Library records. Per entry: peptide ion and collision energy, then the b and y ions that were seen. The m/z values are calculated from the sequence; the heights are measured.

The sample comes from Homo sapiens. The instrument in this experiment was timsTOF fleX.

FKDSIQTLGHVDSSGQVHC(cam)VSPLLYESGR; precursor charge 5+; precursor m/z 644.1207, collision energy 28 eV
> (319.172, 395) = y3
> (362.685, 663) = y6++
> (448.215, 313) = y4
> (591.314, 313) = b5
> (611.278, 999) = y5
> (724.362, 365) = y6
> (758.376, 440) = b14++
> (837.446, 477) = y7
> (900.450, 783) = b17++
> (968.979, 552) = b18++

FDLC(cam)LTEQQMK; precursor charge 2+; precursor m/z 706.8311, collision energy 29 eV
> (263.103, 652) = b2
> (376.187, 434) = b3
> (406.212, 999) = y3
> (534.270, 337) = y4
> (536.217, 760) = b4
> (649.301, 358) = b5
> (663.313, 760) = y5
> (750.349, 98) = b6
> (764.361, 576) = y6
> (877.445, 500) = y7
> (879.392, 640) = b7
> (1037.475, 500) = y8
> (1135.509, 445) = b9
> (1150.559, 489) = y9

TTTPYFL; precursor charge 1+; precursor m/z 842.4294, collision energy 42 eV
> (279.170, 76) = y2
> (304.150, 108) = b3
> (442.234, 70) = y3
> (539.286, 999) = y4
> (564.266, 131) = b5
> (640.334, 166) = y5
> (711.335, 173) = b6
> (741.382, 50) = y6

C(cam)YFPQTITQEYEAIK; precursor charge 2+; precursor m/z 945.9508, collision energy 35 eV
> (260.197, 482) = y2
> (324.101, 937) = b2
> (460.277, 338) = y4
> (471.170, 999) = b3
> (568.222, 875) = b4
> (623.340, 400) = y5
> (696.281, 496) = b5
> (797.329, 282) = b6
> (880.441, 214) = y7
> (910.413, 393) = b7
> (981.489, 379) = y8
> (1094.573, 172) = y9
> (1139.519, 214) = b9
> (1195.620, 427) = y10
> (1420.732, 331) = y12
> (1567.800, 96) = y13

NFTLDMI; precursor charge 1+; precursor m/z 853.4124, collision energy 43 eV
> (262.119, 568) = b2
> (363.166, 699) = b3
> (378.169, 812) = y3
> (476.250, 225) = b4
> (491.253, 350) = y4
> (591.277, 999) = b5
> (592.301, 562) = y5
> (722.318, 580) = b6
> (739.370, 250) = y6

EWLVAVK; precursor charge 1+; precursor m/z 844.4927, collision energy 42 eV
> (246.181, 709) = y2
> (316.129, 644) = b2
> (317.218, 580) = y3
> (416.287, 698) = y4
> (429.213, 698) = b3
> (528.282, 569) = b4
> (529.371, 999) = y5
> (599.319, 612) = b5
> (698.387, 516) = b6
> (715.450, 601) = y6

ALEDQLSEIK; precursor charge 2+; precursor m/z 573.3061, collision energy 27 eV
> (260.197, 492) = y2
> (314.171, 256) = b3
> (389.239, 277) = y3
> (429.198, 476) = b4
> (476.271, 858) = y4
> (557.257, 434) = b5
> (589.356, 366) = y5
> (670.341, 194) = b6
> (717.414, 356) = y6
> (757.373, 356) = b7
> (832.441, 769) = y7
> (886.415, 319) = b8
> (961.484, 999) = y8
> (999.499, 199) = b9
> (1074.568, 141) = y9

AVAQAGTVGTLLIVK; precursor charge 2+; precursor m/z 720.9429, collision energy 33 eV
> (359.265, 267) = y3
> (370.208, 524) = b4
> (441.246, 574) = b5
> (585.433, 999) = y5
> (599.315, 702) = b7
> (686.481, 554) = y6
> (698.383, 485) = b8
> (743.503, 682) = y7
> (755.405, 742) = b9
> (842.571, 583) = y8
> (943.619, 455) = y9
> (969.536, 198) = b11
> (1000.640, 890) = y10
> (1071.677, 603) = y11
> (1082.620, 228) = b12
> (1199.736, 297) = y12
> (1270.773, 346) = y13

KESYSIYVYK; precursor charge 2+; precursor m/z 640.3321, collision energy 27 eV
> (258.145, 420) = b2
> (310.176, 862) = y2
> (345.177, 458) = b3
> (409.245, 648) = y3
> (508.240, 572) = b4
> (572.308, 724) = y4
> (595.272, 496) = b5
> (685.392, 579) = y5
> (708.356, 244) = b6
> (772.424, 458) = y6
> (871.420, 656) = b7
> (935.487, 511) = y7
> (970.488, 618) = b8
> (1022.519, 999) = y8
> (1133.551, 435) = b9
> (1151.562, 808) = y9

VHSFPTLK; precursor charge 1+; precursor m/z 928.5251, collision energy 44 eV
> (237.135, 603) = b2
> (324.167, 783) = b3
> (361.245, 792) = y3
> (458.297, 999) = y4
> (471.235, 531) = b4
> (568.288, 585) = b5
> (605.366, 396) = y5
> (669.336, 540) = b6
> (692.398, 630) = y6
> (782.420, 468) = b7
> (829.457, 288) = y7

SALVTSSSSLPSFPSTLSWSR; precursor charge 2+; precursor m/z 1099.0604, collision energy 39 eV
> (646.341, 338) = b7
> (733.373, 999) = b8
> (933.479, 692) = y8
> (933.489, 676) = b10
> (1264.632, 307) = y11
> (1264.642, 353) = b13

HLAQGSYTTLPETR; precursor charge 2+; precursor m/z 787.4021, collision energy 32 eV
> (251.150, 428) = b2
> (322.187, 116) = b3
> (450.246, 535) = b4
> (502.262, 999) = y4
> (716.394, 714) = y6
> (757.363, 196) = b7
> (817.441, 642) = y7
> (858.410, 250) = b8
> (959.458, 571) = b9
> (980.505, 428) = y8
> (1067.537, 303) = y9
> (1072.542, 669) = b10
> (1124.558, 473) = y10
> (1252.617, 330) = y11
> (1323.654, 375) = y12